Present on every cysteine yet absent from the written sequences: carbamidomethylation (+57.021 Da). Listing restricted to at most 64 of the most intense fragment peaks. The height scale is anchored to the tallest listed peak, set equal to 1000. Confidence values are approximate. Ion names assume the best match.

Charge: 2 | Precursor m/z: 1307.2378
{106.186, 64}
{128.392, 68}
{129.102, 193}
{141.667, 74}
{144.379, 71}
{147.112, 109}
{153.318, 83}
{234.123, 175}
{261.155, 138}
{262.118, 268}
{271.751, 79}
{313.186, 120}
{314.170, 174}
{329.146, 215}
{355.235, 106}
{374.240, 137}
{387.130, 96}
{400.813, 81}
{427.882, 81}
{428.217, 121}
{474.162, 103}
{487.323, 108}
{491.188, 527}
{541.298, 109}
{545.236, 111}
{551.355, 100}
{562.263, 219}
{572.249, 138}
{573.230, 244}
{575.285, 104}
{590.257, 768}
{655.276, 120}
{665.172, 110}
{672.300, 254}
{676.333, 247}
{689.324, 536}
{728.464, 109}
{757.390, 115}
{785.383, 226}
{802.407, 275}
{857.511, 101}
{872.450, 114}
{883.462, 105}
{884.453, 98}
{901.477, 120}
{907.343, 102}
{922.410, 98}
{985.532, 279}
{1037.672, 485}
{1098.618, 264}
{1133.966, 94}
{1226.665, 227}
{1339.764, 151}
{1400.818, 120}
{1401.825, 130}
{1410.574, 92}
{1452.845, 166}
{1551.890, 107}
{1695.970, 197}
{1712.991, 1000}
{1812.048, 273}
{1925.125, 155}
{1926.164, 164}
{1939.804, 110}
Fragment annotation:
147.11	y1 +K
261.16	y2 +N
374.24	y3 +L
487.32	y4 +L
728.46	y6 +LQ
1037.67	y9 +PVL
1400.82	y12 +AEY
1712.99	y15 +PSK
1812.05	y16 +V
262.12	b2 +NF
491.19	b4 +ND
590.26	b5 +V
689.32	b6 +V
802.41	b7 +I
901.48	b8 +V
129.10	y1-H2O
1695.97	y15-NH3
474.16	b4-NH3
572.25	b5-H2O
573.23	b5-NH3
672.30	b6-NH3
785.38	b7-NH3
883.46	b8-H2O
884.45	b8-NH3
234.12	a2
562.26	a5
313.19	int. PSK
314.17	int. DVV
329.15	int. NDV
355.24	int. LLQ
551.36	int. PVLLQ
676.33	int. PSKAEY
1401.83	y12 iso1
What it could be:
1. NFNDVVIVPSKAEYPVLLQLLNK, probability 0.99
Formula: C122H197N29O34 | Calculated mass: 2612.4578 Da | Precursor error: +1.3 ppm | Intensity explained: 68% | Bonds covered: 13 of 22 | Stretches of unproven order: N1-F2, N3-D4, P9-K11, A12-Y14, P15-L17, L18-Q19

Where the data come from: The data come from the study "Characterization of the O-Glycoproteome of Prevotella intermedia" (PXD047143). Species: Prevotella intermedia ATCC 25611 = DSM 20706. Experimental condition: strain: ATCC 25611. Digested with trypsin. Source instrument: Orbitrap Fusion Lumos.